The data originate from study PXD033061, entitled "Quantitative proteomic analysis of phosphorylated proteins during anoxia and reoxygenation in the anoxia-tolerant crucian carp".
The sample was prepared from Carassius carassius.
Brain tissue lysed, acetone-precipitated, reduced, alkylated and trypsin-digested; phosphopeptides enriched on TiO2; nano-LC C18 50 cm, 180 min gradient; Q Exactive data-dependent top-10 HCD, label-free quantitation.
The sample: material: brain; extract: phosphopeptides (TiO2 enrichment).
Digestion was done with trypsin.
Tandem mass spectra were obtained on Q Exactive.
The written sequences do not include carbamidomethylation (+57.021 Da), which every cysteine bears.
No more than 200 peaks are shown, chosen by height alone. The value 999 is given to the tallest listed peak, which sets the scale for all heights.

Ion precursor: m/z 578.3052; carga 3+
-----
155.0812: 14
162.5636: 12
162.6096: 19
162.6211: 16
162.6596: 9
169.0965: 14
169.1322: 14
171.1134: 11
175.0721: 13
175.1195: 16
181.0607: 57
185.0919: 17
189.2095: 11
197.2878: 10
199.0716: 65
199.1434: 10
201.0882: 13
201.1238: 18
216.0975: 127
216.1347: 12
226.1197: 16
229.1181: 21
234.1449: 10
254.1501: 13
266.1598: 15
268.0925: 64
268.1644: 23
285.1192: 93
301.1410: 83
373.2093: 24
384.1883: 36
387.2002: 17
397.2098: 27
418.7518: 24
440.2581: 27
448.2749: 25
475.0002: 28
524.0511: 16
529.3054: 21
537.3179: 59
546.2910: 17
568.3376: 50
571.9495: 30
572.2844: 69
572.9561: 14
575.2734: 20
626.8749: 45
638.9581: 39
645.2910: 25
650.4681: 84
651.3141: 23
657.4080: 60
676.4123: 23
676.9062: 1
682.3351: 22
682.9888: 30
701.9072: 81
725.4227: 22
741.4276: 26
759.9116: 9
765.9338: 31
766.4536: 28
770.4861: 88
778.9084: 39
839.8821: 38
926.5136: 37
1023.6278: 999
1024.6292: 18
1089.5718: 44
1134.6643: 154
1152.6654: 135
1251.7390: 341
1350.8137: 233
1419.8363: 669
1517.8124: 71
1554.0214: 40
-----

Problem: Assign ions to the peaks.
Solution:
373.21 y3 +PEK
529.31 y4 +R
657.41 y5 +K
770.49 y6 +L
1023.63 y9 +PGV
1152.67 y10 +E
1251.74 y11 +V
1350.81 y12 +V
1517.81 y13 +S[Phospho]
216.10 b2 +SQ
1134.66 y10-H2O
568.34 y10-NH3++
1419.84 y13-H3PO4
199.07 b2-NH3
285.12 b3-H3PO4
384.19 b4-H3PO4
155.08 internal PG
199.14 internal VV
201.12 internal VE-CO
229.12 internal VE
254.15 internal PGV
1024.63 y9 isotope

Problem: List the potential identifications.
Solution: SQS[Phospho]VVEPGVLKRPEK (prob. 99%)

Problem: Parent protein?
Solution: Clavesin-2 (LOC113051015, A0A6P6KGZ9, Carassius auratus), residues 300 to 314 (shared; other genes: 2).

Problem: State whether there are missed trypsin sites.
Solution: Count: 1. Location: after K11.